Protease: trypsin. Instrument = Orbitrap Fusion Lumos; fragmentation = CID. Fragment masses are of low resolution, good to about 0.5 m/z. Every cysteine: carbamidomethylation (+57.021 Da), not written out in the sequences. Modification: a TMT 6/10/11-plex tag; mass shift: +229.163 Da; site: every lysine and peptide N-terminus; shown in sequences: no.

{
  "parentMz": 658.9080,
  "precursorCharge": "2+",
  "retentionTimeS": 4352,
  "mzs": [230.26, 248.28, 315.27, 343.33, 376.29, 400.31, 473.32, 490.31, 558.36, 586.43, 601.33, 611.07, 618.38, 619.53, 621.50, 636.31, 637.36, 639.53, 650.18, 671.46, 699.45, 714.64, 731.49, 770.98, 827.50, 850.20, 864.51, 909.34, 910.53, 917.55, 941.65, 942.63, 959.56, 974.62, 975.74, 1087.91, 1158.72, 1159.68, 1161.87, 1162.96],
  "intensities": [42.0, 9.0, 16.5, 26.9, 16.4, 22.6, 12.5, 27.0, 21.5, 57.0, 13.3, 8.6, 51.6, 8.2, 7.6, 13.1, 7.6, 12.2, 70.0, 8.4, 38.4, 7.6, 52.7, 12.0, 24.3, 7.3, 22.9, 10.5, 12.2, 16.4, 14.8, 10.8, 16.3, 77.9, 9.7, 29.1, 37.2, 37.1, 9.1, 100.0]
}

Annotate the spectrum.
974.62 -> y6, 650.18 -> precursor-H2O++, 586.43 -> b3, 731.49 -> y4, 618.38 -> y3, 699.45 -> b4, 490.31 -> y2, 343.33 -> b1, 827.50 -> b5, 400.31 -> b2, 558.36 -> a3, 315.27 -> a1, 917.55 -> y5, 376.29 -> y1, 941.65 -> b6, 601.33 -> y3-NH3, 473.32 -> y2-NH3, 942.63 -> b6 13C, 975.74 -> y6 13C, 671.46 -> a4, 619.53 -> y3 13C, 714.64 -> y4-NH3

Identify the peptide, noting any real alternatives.
  LGWIQNK, probability 99%